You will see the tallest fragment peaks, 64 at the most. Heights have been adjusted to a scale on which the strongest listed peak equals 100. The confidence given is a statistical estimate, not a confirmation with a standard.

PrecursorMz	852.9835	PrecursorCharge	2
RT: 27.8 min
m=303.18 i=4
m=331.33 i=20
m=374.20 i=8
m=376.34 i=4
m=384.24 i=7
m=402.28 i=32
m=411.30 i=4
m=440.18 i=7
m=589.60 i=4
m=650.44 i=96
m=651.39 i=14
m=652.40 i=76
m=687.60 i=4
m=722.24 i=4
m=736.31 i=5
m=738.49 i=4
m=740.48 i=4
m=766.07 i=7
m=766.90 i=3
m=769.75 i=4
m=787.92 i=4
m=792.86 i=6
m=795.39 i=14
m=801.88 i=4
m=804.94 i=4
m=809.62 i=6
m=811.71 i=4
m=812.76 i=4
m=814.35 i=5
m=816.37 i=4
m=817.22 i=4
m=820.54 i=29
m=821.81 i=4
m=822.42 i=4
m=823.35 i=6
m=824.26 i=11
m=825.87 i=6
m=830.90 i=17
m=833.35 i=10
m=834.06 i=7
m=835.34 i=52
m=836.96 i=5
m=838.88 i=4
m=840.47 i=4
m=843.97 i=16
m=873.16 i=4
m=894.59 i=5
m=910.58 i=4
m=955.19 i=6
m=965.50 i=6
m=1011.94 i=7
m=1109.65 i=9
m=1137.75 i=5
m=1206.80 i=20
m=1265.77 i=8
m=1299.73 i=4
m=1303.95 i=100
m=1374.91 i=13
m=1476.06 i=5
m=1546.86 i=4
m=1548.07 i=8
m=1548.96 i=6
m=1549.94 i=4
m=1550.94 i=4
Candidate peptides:
  (+229.16)-TAPPGSAVGK(+42.01)QPAPR 0.99
Chemical formula: C72[13C]4H126N21[15N]O22
Calculated monoisotopic mass: 1703.9522 Da
Mass error: +0.2 ppm
Matched intensity: 48%
Cleavages seen: 10 of 14
Source protein: Death-inducer obliterator 1 (DIDO1, Q9BTC0)
Neutral mass: 1703.952 Da
Interpreted peaks:
* 1303.95 = y13
* 652.40 = y13++
* 402.28 = b2
* 331.33 = b1
* 1206.80 = y12
* 843.97 = prec-H2O++
* 795.39 = y7
* 1374.91 = y14
* 1109.65 = y11
* 374.20 = a2
* 1265.77 = b11
* 384.24 = b2-H2O
* 440.18 = y4
* 965.50 = y9
* 894.59 = y8
* 1137.75 = b10
* 811.71 = b7
* 740.48 = b6
* 303.18 = a1
* 910.58 = b8
* 738.49 = y6

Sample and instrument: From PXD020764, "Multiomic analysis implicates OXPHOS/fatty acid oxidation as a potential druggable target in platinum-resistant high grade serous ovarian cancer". Species: Homo sapiens. The peptides come from proteins digested with trypsin. MS instrument: Orbitrap Fusion | fragmentation: CID. Fragments were measured at unit resolution, so match them within 0.5 m/z.